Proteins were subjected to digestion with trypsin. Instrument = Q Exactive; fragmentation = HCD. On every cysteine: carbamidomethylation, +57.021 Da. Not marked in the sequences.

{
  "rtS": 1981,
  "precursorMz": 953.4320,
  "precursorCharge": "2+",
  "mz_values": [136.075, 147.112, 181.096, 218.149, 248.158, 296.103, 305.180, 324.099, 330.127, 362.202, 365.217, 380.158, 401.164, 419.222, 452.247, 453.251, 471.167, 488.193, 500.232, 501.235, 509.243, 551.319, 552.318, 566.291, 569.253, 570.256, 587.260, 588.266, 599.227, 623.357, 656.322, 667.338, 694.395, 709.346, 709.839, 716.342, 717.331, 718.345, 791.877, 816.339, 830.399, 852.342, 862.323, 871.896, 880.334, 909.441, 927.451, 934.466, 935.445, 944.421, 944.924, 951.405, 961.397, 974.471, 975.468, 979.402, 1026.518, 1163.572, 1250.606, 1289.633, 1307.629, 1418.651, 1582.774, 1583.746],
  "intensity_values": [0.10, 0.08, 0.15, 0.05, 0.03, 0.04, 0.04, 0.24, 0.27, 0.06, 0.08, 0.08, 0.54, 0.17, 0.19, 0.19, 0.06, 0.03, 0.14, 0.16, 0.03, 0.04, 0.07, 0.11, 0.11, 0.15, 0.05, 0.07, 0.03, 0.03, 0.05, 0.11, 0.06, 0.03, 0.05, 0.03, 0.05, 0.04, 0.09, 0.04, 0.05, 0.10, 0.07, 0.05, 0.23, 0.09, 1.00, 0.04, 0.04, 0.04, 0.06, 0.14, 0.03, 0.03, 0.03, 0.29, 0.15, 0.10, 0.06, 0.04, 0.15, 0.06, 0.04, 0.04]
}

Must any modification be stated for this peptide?
No.

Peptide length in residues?
Its length is 17 residues.

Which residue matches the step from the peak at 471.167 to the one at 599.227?
The spacing comes out at 128.060. That corresponds to glutamine (Q), residue mass 128.059.

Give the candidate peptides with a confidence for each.
1. YCFQGSHVPYTFGGGTK (prob. 0.99)

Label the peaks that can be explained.
immonium Y (136.075), y1+ (147.112), y2+ (248.158), a2+ (296.103), y3+ (305.180), b2+ (324.099), y4+ (362.202), y5+ (419.222), b3+ (471.167), y6+ (566.291), b4+ (599.227), y7+ (667.338), y14-H2O++ (709.346), y14-NH3++ (709.839), y14++ (718.345), y15++ (791.877), y8+ (830.399), a7+ (852.342), b7-H2O+ (862.323), y16++ (871.896), b7+ (880.334), y9-H2O+ (909.441), y9+ (927.451), prec-H2O++ (944.421), prec-H2O++ M+1 (944.924), a8+ (951.405), b8-H2O+ (961.397), b8+ (979.402), y10+ (1026.518), y11+ (1163.572), y12+ (1250.606), y13+ (1307.629), y14-NH3+ (1418.651)

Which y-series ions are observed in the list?
y1, y2, y3, y4, y5, y6, y7, y8, y9, y10, y11, y12, y13, y14, y15 and y16.

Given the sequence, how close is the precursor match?
From the calculated m/z, 953.4331, an error of -1.1 ppm follows.